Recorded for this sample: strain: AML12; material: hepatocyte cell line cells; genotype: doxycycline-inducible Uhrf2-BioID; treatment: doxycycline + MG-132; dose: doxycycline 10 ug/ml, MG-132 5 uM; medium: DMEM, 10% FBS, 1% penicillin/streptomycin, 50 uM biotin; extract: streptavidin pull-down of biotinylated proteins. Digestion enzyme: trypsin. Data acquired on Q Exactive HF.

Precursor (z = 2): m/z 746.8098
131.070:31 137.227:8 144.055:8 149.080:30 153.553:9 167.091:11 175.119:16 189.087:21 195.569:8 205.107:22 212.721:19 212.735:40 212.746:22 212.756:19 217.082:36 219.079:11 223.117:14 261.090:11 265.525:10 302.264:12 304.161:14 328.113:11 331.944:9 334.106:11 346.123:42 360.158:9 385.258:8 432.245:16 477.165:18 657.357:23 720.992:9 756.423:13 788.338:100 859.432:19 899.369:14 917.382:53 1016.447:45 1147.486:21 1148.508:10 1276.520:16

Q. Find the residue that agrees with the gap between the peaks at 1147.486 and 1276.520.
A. Observed difference: 129.034. Matching residue: glutamate (E). Residue mass: 129.043.

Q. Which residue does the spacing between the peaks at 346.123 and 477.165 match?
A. The match is methionine (M): gap 131.042, residue mass 131.040.

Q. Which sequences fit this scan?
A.
* SEEMVEPEEEER	0.99

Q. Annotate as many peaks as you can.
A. 788.338 y6, 917.382 y7, 1016.447 y8, 346.123 b3, 217.082 b2, 1147.486 y9, 189.087 a2, 477.165 b4, 1276.520 y10, 175.119 y1, 304.161 y2, 899.369 y7-H2O, 261.090 int. EM, 328.113 b3-H2O, 360.158 int. EMV

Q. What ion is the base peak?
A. The peak at m/z 788.338 is y6: the last 6 residues (PEEEER), charge 1+.

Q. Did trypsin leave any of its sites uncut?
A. Zero missed sites.

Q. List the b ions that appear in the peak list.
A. b2, b3 and b4.